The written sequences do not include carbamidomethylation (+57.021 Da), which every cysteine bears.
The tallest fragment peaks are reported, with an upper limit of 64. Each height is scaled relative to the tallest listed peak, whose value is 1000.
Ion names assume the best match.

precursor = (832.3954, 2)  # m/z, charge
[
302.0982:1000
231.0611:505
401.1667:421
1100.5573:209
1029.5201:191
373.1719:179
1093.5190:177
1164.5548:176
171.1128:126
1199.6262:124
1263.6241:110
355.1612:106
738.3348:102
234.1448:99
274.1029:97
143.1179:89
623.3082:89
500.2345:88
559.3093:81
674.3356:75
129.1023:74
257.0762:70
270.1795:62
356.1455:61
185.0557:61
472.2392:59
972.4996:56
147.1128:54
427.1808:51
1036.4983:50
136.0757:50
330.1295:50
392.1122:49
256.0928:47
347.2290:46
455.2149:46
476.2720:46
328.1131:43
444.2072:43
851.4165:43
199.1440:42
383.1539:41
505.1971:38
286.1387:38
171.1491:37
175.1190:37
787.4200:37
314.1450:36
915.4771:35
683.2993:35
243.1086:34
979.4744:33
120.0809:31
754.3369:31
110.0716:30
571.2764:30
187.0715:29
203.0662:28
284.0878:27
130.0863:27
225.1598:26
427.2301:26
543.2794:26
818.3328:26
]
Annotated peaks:
129.1023,y1-H2O
130.0863,y1-NH3
143.1179,internal AV-CO
147.1128,y1
171.1128,internal AV
171.1491,internal VV-CO
187.0715,internal DA
199.1440,internal VV
203.0662,a2
231.0611,b2
234.1448,y2
243.1086,internal AGGG
270.1795,internal AVV
274.1029,a3
284.0878,b3-H2O
286.1387,internal DAV
302.0982,b3
347.2290,y3
373.1719,a4
383.1539,b4-H2O
392.1122,internal DM(ox)E
401.1667,b4
472.2392,a5
476.2720,y4
500.2345,b5
505.1971,internal IDM(ox)E
543.2794,a6
559.3093,y5-CH4SO
571.2764,b6
623.3082,y5
674.3356,y6-CH4SO
738.3348,y6
787.4200,y7-CH4SO
851.4165,y7
915.4771,y9-CH4SO
972.4996,y10-CH4SO
979.4744,y9
1029.5201,y11-CH4SO
1036.4983,y10
1093.5190,y11
1100.5573,y12-CH4SO
1164.5548,y12
1199.6262,y13-CH4SO
1263.6241,y13
Rank 1: N(deam)DAVVAGGGAIDM(ox)EISK
Probability: 0.98
Chemical formula: C68H114N18O28S
Calculated monoisotopic mass: 1662.7771 Da
Explained intensity: 85%
Observed mass: 1662.776 Da
Stretches of unproven order: N1-D2, G9-A10

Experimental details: The study covers Spodoptera frugiperda and Trichoplusia ni. The sample: strain: Sf21; material: cells; extract: tryptic peptides, high pH reversed-phase prefractionated; method: MaxQuant Andromeda peak list, HCD FTMS. Digest: trypsin. Fragment m/z values are singly charged equivalents where a charge could be assigned, and as recorded otherwise.